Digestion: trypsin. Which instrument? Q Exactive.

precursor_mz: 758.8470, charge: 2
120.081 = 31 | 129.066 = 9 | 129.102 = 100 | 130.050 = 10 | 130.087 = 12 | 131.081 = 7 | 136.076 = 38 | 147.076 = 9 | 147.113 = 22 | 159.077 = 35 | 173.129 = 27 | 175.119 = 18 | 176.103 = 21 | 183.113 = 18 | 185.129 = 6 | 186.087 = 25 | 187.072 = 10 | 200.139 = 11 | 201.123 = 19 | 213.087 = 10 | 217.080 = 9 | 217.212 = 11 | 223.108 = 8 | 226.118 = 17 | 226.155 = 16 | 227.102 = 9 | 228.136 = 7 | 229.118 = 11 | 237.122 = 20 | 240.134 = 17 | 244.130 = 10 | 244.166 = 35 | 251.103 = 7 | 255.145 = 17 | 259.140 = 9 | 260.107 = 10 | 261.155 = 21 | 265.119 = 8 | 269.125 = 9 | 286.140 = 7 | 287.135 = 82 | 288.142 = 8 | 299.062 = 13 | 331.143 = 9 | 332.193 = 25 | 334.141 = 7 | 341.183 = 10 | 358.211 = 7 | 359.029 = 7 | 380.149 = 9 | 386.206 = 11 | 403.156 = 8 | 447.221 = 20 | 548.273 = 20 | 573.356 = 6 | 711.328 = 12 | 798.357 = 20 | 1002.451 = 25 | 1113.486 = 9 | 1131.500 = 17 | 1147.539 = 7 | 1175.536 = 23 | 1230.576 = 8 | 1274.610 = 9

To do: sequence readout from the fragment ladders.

Charge 2+ and m/z 758.8470 put the neutral mass of the precursor at 1515.679 Da.

y ladder (C-terminus first), start = water + proton (19.018):
y1 147.113: +128.095 = K
y2 261.155: +114.042 = N
y3 332.193: +71.038 = A
y4 447.221: +115.028 = D
y5 548.273: +101.052 = T
y6 711.328: +163.055 = Y
y7 798.357: +87.029 = S
y9 1002.451: +204.094 = maybe F + G; order not shown
y10 1131.500: +129.049 = E
y11 1230.576: +99.076 = V
From the last y ion up to MH+: 286.11 = an unassigned stretch

The b ladder begins at 1.007 (a proton) and is read from the N-terminus:
b2 159.077: +158.070 = maybe A + S, or G + T; order not shown
b3 287.135: +128.058 = Q
b4 386.206: +99.071 = V

Result: <158.070>QVE<204.094>SYTDANK, incomplete where a mass is shown.

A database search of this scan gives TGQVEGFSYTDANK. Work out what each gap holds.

TG accounts for the 158.070 gap (calc. 158.069).
GF accounts for the 204.094 gap (calc. 204.090).
Calculated mass 1515.684 Da; observed 1515.679 Da.

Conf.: confident, 99%
Peak annotations:
y1-H2O: 129.102
b3: 287.135
imm. Y: 136.076
b2: 159.077
imm. F: 120.081
GQ internal: 186.087
y3: 332.193
y9: 1002.451
y1: 147.113
y2: 261.155
y7: 798.357
YT-CO internal: 237.122
y5: 548.273
y4: 447.221
VE-CO internal: 201.123
y10: 1131.500
y6: 711.328
y1-NH3: 130.087
b4: 386.206
QV-CO internal: 200.139
VE internal: 229.118
y2-NH3: 244.130
EG internal: 187.072
b3-H2O: 269.125
a3: 259.140
TD internal: 217.080
y10-H2O: 1113.486
y11: 1230.576
SY-CO internal: 223.108
YT internal: 265.119
SY internal: 251.103
a4: 358.211
a2: 131.081
VEG internal: 286.140
QV internal: 228.136
EGF internal: 334.141